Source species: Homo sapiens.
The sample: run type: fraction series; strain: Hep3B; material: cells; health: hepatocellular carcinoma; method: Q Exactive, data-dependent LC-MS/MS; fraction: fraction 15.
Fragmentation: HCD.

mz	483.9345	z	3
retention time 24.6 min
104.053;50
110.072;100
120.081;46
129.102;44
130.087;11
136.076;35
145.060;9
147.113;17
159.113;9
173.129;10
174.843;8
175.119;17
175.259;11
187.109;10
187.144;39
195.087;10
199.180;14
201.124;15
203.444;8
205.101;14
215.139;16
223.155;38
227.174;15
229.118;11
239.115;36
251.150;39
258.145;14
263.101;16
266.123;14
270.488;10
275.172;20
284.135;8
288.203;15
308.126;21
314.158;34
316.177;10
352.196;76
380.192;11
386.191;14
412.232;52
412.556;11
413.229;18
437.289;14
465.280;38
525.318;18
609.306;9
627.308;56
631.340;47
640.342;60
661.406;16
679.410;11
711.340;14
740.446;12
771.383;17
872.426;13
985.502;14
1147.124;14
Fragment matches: 110.072 = H immonium, 352.196 = b3, 640.342 = y5, 412.232 = y3, 104.053 = M immonium, 129.102 = y1-18, 251.150 = int. HL, 187.144 = a2, 223.155 = int. HL-28, 465.280 = b4, 239.115 = int. TH, 275.172 = y2, 525.318 = y4, 147.113 = y1, 771.383 = y6, 215.139 = b2, 661.406 = b6-18, 201.124 = int. DL-28, 227.174 = int. LI, 985.502 = y8, 199.180 = int. LI-28, 258.145 = y2-17, 437.289 = a4, 386.191 = y6^2+, 266.123 = int. HQ, 872.426 = y7, 130.087 = y1-17, 412.556 = y10^3+, 229.118 = int. DL, 679.410 = b6
ID: LTHLITMDLHQK
Posterior probability: 50%
Also possible: LTHIITMDLHQK (prob. 50%)
The sequence fits with Ile and with Leu.
Observed mass: 1448.782 Da